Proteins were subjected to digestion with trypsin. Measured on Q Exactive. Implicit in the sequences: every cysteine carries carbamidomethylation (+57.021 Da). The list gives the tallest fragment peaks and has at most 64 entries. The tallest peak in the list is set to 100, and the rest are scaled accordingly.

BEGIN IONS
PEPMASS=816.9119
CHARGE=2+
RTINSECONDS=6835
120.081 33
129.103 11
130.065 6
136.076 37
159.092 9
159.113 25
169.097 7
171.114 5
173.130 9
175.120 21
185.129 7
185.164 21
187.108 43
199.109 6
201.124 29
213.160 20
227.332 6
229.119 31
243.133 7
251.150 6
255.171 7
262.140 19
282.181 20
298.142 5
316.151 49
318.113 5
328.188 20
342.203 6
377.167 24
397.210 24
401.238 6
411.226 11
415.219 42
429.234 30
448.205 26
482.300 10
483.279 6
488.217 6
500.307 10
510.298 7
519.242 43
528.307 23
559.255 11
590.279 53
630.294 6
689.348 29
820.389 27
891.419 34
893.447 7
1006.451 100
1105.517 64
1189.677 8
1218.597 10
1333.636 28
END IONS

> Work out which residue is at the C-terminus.
K (lysine).

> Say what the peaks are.
262.140 y2, 377.167 y3, 448.205 y4, 519.242 y5, 590.279 y6, 689.348 y7, 820.389 y8, 891.419 y9, 1006.451 y10, 1105.517 y11, 1218.597 y12, 1333.636 y13, 187.108 b2, 415.219 b4, 528.307 b5, 129.103 y1-18, 169.097 b2-18, 282.181 b3-18, 397.210 b4-18, 510.298 b5-18, 159.113 a2, 500.307 a5, 171.114 internal-VA, 173.130 internal-SL-28, 185.164 internal-LV-28, 201.124 internal-SL, 213.160 internal-LV, 229.119 internal-LD, 298.142 internal-SLD-18, 316.151 internal-SLD, 318.113 internal-DAM, 328.188 internal-DLV, 342.203 internal-LDL, 429.234 internal-SLDL

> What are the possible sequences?
VSLDLVDAMVAAADDK
Probability correct: 99%

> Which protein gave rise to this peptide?
Dihydroxy-acid dehydratase (ilvD, A1B673), residues 161 to 176.

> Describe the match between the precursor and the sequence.
The theoretical m/z is 816.9111, which gives an error of +1.0 ppm.

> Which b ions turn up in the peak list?
b2, b4 and b5.